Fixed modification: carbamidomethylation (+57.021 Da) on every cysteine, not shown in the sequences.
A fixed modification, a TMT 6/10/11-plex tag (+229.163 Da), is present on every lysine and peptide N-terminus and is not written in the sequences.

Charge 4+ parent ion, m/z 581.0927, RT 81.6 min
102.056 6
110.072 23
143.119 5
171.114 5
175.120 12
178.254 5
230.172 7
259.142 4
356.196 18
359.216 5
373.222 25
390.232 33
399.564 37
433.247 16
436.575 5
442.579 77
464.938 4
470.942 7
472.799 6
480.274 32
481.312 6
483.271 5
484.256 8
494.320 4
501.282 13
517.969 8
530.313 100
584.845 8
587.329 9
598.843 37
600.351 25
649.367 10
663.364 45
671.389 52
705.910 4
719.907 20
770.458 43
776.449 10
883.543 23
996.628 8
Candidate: EIDKDHELLVAVQPTR
Reliability: near certain, 99%
Elemental formula: C97[13C]8H175N25[15N]2O31
Calculated mass: 2320.3156 Da
Precursor mass error: +11.2 ppm
Backbone bonds with an ion: 13 of 15
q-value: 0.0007
From protein: ABC transporter related (Dhaf_2258, B8FSS8)
Observed mass: 2320.342 Da
Fragment annotation: 175.120 [y1], 373.222 [y3], 501.282 [y4], 600.351 [y5], 671.389 [y6], 770.458 [y7], 883.543 [y8], 996.628 [y9], 359.216 [b1], 587.329 [b3], 472.799 [b4^2], 530.313 [b5^2], 598.843 [b6^2], 399.564 [b6^3], 663.364 [b7^2], 442.579 [b7^3], 719.907 [b8^2], 480.274 [b8^3], 776.449 [b9^2], 517.969 [b9^3], 259.142 [y2-NH3], 356.196 [y3-NH3], 483.271 [y4-H2O], 484.256 [y4-NH3], 143.119 [internal VA-CO], 171.114 [internal VA], 102.056 [imm E], 110.072 [imm H], 230.172 [cleaved tag]

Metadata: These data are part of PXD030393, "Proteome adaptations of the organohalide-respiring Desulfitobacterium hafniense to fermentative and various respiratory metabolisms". Material from Desulfitobacterium hafniense DCB-2 was analysed. Enzymatic digestion was performed using trypsin. Fragmentation by HCD; spectra measured on Orbitrap Fusion Lumos.